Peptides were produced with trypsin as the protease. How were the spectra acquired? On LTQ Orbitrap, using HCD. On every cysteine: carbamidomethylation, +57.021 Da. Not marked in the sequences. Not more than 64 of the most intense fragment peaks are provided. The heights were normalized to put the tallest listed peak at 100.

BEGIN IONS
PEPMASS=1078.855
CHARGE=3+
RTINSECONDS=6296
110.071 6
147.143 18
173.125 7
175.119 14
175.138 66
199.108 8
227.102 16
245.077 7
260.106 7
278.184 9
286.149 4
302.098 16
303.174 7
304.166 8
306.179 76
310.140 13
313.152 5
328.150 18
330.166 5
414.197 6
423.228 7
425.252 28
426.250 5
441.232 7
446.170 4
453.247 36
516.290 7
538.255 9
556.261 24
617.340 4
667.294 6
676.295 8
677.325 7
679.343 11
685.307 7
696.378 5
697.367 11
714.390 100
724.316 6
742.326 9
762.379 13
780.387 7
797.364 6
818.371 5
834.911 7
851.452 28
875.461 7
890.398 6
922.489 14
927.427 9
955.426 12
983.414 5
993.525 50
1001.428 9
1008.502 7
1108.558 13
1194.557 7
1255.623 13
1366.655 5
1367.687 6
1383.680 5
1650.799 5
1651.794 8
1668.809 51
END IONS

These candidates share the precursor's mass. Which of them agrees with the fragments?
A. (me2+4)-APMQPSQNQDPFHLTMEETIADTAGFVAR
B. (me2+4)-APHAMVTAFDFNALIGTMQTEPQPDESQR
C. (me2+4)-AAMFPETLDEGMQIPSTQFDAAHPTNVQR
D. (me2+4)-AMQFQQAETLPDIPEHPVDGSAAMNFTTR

C
The b and y ion matches total 1 for A, 2 for B, 20 for C and 2 for D.

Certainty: 0.90
Peak labels:
| m/z | ion |
|---|---|
| 110.071 | H immonium |
| 147.143 | a2 |
| 175.119 | y1 |
| 175.138 | b2 |
| 199.108 | int. PT |
| 227.102 | int. PE |
| 245.077 | int. DE |
| 260.106 | int. MQ |
| 278.184 | a3 |
| 286.149 | y2-NH3 |
| 302.098 | int. DEG |
| 303.174 | y2 |
| 306.179 | b3 |
| 310.140 | int. PET-H2O |
| 313.152 | int. PTN |
| 328.150 | int. PET |
| 330.166 | int. TLD |
| 414.197 | int. PSTQ |
| 425.252 | a4 |
| 441.232 | int. PETL |
| 446.170 | int. EGMQ |
| 453.247 | b4 |
| 516.290 | y4 |
| 556.261 | int. PETLD |
| 617.340 | y5 |
| 676.295 | int. PSTQFD |
| 679.343 | b6 |
| 685.307 | int. PETLDE |
| 696.378 | y6-H2O |
| 697.367 | y6-NH3 |
| 714.390 | y6 |
| 762.379 | b7-H2O |
| 780.387 | b7 |
| 834.911 | y15++ |
| 851.452 | y7 |
| 875.461 | b8-H2O |
| 922.489 | y8 |
| 993.525 | y9 |
| 1008.502 | b9 |
| 1108.558 | y10 |
| 1194.557 | b11 |
| 1255.623 | y11 |
| 1366.655 | y12-NH3 |
| 1383.680 | y12 |
| 1650.799 | y15-H2O |
| 1651.794 | y15-NH3 |
| 1668.809 | y15 |